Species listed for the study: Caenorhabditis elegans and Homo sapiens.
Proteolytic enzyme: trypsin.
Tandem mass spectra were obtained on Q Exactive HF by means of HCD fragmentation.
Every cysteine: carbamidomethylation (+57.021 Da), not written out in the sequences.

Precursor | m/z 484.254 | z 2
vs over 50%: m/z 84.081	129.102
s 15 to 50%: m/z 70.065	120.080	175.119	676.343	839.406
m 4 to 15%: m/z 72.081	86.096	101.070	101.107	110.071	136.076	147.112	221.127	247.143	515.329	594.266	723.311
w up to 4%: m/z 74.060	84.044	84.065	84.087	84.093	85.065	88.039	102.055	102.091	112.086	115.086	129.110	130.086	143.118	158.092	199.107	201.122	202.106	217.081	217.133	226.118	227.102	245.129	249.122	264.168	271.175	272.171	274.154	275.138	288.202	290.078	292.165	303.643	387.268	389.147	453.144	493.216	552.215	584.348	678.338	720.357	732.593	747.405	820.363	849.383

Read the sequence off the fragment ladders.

From precursor m/z 484.254 and charge 2+, the neutral mass comes to 966.493 Da.

From the C-terminus, the y series, with water plus one proton (19.018) as its origin:
y1 175.119: +156.101 = R
y2 288.202: +113.083 = L/I
y3 387.268: +99.066 = V
y5 676.343: +289.075 = maybe C(+57.02) + E; order not shown
y6 839.406: +163.063 = Y
From the last y ion to the whole peptide (MH+): 128.09 = K

Putting the steps together: KY[289.075]VLR. This is not a full sequence. I and L are not distinguished.

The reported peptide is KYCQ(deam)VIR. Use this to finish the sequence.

Gap 289.075 -> C(cam)Q(deam) (289.073)
The peptide's calculated mass is 966.496 Da.

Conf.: 0.99
Fragment annotation: 72.08 [imm(V)] | 84.08 [imm(K-NH3)] | 86.10 [imm(L/I)] | 101.11 [a1] | 112.09 [imm(R-NH3)] | 136.08 [imm(Y)] | 158.09 [y1-NH3] | 175.12 [y1] | 264.17 [a2] | 271.18 [y2-NH3] | 274.15 [b2-H2O] | 275.14 [b2-NH3] | 288.20 [y2] | 292.17 [b2] | 387.27 [y3] | 389.15 [internal CQ(deam)V] | 453.14 [internal YCQ(deam)] | 552.22 [internal YCQ(deam)V] | 676.34 [y5] | 839.41 [y6]